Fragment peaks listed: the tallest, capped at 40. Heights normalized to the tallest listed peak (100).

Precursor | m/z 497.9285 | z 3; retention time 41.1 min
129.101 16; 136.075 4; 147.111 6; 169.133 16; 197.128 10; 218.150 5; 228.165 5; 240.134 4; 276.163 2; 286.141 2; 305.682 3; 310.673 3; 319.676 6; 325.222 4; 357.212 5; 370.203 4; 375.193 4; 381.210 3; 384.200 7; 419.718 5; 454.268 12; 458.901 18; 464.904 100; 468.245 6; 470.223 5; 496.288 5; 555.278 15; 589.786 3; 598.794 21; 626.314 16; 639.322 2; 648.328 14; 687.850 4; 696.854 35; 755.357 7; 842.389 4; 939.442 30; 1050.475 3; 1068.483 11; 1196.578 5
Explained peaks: 129.101: y1-H2O, 136.075: imm. Y, 147.111: y1, 169.133: a2, 197.128: b2, 218.150: y2, 325.222: internal PVK, 357.212: internal VKE, 381.210: y3, 454.268: internal PVKE, 464.904: y13(3+), 468.245: y4, 470.223: y9(2+), 555.278: y5, 589.786: y11-H2O(2+), 598.794: y11(2+), 626.314: y6, 639.322: y12-H2O(2+), 648.328: y12(2+), 687.850: y13-H2O(2+), 696.854: y13(2+), 755.357: y7, 842.389: y8, 939.442: y9, 1050.475: y10-H2O, 1068.483: y10, 1196.578: y11
Proposed peptide: VPVKEPSEASSYAK
Match confidence: firm
Mods: none
Calculated mass: 1490.7617 Da
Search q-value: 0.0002
Protein match: DUF4794 domain-containing protein (HPBE_LOCUS426, A0A183F2Q1)
Position in protein: 215-228

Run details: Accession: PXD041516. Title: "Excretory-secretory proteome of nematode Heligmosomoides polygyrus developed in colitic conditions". Sample: Heligmosomoides polygyrus bakeri. Enzyme used for proteolysis: trypsin. Recorded on LTQ Orbitrap Elite.